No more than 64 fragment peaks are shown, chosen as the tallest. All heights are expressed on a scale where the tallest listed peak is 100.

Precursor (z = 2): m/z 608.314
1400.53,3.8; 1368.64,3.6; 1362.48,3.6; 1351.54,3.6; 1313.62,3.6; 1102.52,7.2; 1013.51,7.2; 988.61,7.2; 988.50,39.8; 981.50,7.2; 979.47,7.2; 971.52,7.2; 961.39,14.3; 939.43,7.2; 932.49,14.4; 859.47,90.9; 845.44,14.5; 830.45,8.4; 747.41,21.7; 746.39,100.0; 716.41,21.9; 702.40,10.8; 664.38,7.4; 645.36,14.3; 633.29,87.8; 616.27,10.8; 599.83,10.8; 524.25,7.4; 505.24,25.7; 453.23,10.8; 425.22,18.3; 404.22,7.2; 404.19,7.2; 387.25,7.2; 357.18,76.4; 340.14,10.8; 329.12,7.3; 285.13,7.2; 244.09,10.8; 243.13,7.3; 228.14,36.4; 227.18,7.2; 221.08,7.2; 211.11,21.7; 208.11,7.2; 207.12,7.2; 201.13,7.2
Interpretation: LNELLQENSR [probable, 90%]
PTMs: none
Calculated monoisotopic mass: 1214.6255 Da
Share of listed intensity explained: 61%
Bonds covered: 5 of 9
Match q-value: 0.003
Observed mass: 1214.613 Da
Order not fixed by the main ion series: L1-N2, E7-R10
Ions assigned: {"211.11": "b2-NH3", "228.14": "b2", "244.09": "internal NE", "357.18": "b3", "453.23": "b4-NH3", "505.24": "y4", "616.27": "y5-NH3", "633.29": "y5", "746.39": "y6", "859.47": "y7", "988.50": "y8"}

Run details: The sample was sourced from Oncorhynchus mykiss. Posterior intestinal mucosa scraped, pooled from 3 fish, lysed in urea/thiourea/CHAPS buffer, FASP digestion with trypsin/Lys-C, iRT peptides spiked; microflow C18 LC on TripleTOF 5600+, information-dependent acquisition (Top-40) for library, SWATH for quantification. The peptides result from digestion with trypsin. Spectra were acquired on TripleTOF 5600.